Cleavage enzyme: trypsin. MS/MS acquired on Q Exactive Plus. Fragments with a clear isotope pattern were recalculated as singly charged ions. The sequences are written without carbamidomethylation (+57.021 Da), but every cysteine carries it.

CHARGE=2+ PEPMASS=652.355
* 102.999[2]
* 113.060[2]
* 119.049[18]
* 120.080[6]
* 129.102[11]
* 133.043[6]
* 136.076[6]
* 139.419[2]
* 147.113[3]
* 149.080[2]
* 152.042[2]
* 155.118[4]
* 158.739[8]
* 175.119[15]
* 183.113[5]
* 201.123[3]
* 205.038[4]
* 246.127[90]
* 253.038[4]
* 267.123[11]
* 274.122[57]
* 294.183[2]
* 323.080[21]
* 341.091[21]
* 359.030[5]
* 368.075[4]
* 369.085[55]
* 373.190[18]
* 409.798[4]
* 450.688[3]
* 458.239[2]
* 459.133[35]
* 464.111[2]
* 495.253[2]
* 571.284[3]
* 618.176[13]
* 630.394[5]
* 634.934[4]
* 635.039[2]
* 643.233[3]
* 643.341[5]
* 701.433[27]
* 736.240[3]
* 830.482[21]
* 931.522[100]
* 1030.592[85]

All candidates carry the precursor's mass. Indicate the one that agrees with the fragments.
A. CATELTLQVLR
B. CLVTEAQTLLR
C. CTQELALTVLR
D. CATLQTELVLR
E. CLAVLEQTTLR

CLVTEAQTLLR (B). A count of matched b and y ions gives 1 for A, 8 for B, 1 for C, 1 for D and 3 for E.

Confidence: very strong
Peak identities:
y8	931.522
a2	246.127
y9	1030.592
b2	274.122
y6	701.433
y7	830.482
b3	373.190
y1	175.119
a1	133.043
y5	630.394
int VT-H2O	183.113
int VT	201.123